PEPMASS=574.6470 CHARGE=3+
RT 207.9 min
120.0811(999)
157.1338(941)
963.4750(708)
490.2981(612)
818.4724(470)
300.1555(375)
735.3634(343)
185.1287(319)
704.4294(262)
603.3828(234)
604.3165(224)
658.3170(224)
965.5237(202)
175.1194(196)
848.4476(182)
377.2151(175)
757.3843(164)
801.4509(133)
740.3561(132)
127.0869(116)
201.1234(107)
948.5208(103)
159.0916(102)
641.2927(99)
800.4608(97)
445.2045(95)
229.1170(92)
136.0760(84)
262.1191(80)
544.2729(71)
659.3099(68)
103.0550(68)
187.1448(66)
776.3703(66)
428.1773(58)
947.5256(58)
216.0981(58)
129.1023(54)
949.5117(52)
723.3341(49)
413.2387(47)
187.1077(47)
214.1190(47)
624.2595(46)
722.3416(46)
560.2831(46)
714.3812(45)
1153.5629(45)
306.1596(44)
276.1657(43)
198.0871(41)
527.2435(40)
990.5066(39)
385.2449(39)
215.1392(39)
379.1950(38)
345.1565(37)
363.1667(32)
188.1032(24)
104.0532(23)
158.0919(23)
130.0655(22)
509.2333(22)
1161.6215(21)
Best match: (+43.01)-KGTDVNVFNTILTTR
Confidence: 0.99
Molecular formula: C74H124N22O25
Calculated mass: 1720.9108 Da
Precursor mass error: +4.9 ppm
Intensity explained: 51%
Bond coverage: 11 of 14
Taxon: Homo sapiens
Measured neutral mass: 1720.919 Da
Ions assigned: y1 175.12, y2 276.17, y3 377.22, y4 490.30, y5 603.38, y6 704.43, y7 818.47, b4 445.20, b5 544.27, b6 658.32, b7 757.38, b7++ 379.20, y1-NH3 158.09, y7-H2O 800.46, y7-NH3 801.45, y8-H2O 947.53, y8-NH3 948.52, y10-NH3 1161.62, b4-NH3 428.18, b5-NH3 527.24, b6-NH3 641.29, b7-NH3 740.36, int TI-CO 187.14, int NT-CO 188.10, int NT-H2O 198.09, int VN 214.12, int TI 215.14, int NT 216.10, int FN 262.12, int FNT-H2O 345.16, int FNT 363.17, immonium F 120.08

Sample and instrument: The sample is from Homo sapiens. Sample conditions: material: cell line; strain: TOV112D. Digestion enzyme: trypsin. Which fragmentation method? HCD.